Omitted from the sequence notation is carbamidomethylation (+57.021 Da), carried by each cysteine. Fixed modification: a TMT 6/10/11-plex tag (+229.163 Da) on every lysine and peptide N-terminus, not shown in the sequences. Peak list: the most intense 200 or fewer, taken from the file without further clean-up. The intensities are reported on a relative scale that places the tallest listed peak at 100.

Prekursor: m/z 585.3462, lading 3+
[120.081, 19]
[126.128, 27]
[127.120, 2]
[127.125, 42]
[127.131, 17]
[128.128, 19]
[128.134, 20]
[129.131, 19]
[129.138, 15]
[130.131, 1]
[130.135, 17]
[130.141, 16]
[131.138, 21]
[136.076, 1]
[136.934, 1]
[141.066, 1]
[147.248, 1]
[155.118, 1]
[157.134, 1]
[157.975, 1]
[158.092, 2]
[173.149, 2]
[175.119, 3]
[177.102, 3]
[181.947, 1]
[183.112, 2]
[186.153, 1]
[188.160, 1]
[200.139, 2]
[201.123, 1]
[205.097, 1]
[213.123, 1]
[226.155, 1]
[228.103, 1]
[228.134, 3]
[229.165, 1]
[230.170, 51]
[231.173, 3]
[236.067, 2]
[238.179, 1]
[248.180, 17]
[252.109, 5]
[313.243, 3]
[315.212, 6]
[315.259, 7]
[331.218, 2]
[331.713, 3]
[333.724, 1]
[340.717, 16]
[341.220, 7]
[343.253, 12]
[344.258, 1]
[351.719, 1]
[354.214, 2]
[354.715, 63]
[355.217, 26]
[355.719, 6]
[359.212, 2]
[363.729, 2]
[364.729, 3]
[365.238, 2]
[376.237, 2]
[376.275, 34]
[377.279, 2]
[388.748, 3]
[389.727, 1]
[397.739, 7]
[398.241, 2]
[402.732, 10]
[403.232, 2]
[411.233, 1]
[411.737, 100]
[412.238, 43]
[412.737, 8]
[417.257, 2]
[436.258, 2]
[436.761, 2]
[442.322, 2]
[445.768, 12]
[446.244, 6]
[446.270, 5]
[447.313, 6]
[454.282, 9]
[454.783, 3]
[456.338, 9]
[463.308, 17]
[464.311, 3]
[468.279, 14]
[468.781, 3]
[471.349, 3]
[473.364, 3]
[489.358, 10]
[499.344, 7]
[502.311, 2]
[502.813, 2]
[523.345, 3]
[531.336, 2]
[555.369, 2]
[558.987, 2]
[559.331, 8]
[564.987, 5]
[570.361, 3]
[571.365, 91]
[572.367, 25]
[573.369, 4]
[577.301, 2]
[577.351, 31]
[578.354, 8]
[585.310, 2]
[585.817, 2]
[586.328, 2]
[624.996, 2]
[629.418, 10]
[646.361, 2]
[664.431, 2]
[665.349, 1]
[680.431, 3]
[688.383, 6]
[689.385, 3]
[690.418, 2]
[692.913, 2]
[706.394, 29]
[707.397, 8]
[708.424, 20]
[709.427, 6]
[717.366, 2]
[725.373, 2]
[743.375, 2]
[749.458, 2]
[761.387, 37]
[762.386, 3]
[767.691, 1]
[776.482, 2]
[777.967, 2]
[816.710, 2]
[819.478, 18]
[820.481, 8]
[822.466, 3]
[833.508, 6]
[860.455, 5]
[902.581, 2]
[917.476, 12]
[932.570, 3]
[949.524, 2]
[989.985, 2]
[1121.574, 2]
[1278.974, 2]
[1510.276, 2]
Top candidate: ILDHNLLENSK
P(correct): 99%
Lower-ranked matches: n/a
Molecular formula: C72[13C]8H134N18[15N]2O23
Calculated monoisotopic mass: 1753.0140 Da
Mass error: +1.6 ppm
Share of listed intensity explained: 73%
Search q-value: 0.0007
Observed mass: 1753.017 Da
Residues whose order the peaks leave open: none
Peak assignments: 411.737 is b5++; 571.365 is b3; 354.715 is b4++; 230.170 is cleaved tag; 412.238 is b5++ isotope; 127.125 is tag reporter; 376.275 is y1; 577.351 is y3; 706.394 is y4; 126.128 is tag reporter; 355.217 is b4++ isotope; 572.367 is b3 isotope; 131.138 is tag reporter; 708.424 is b4; 128.134 is tag reporter; 128.128 is tag reporter; 129.131 is tag reporter; 819.478 is y5; 127.131 is tag reporter; 130.135 is tag reporter; 463.308 is y2; 130.141 is tag reporter; 129.138 is tag reporter; 468.279 is b6++; 343.253 is b1; 402.732 is b5-H2O++; 456.338 is b2; 412.737 is b5++ 2nd isotope; 707.397 is y4 isotope; 820.481 is y5 isotope; 578.354 is y3 isotope; 341.220 is internal-NLL; 315.259 is a1; 709.427 is b4 isotope; 355.719 is b4++ 2nd isotope; 688.383 is y4-H2O; 252.109 is internal-HN; 573.369 is b3 2nd isotope; 680.431 is a4; 464.311 is y2 isotope; 468.781 is b6++ isotope; 822.466 is b5; 689.385 is y4-H2O isotope; 231.173 is cleaved tag isotope; 228.134 is internal-NL; 200.139 is internal-NL-CO; 646.361 is b9++; 377.279 is y1 isotope; 127.120 is tag reporter; 403.232 is b5-H2O++ isotope; 690.418 is b4-H2O; 344.258 is b1 isotope; 130.131 is tag reporter

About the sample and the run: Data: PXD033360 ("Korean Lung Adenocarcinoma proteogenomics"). Species: Homo sapiens. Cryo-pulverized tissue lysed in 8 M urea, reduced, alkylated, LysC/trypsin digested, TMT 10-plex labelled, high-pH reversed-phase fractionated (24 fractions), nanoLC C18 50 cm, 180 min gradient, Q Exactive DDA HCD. Recorded for this sample: material: lung tissue; clinical group: never-smoker lung adenocarcinoma without EGFR or ALK alteration; extract: tryptic peptides, high-pH reversed-phase fraction, global proteome; fraction: 5. The protease used was trypsin. Spectra were recorded on Q Exactive using HCD fragmentation.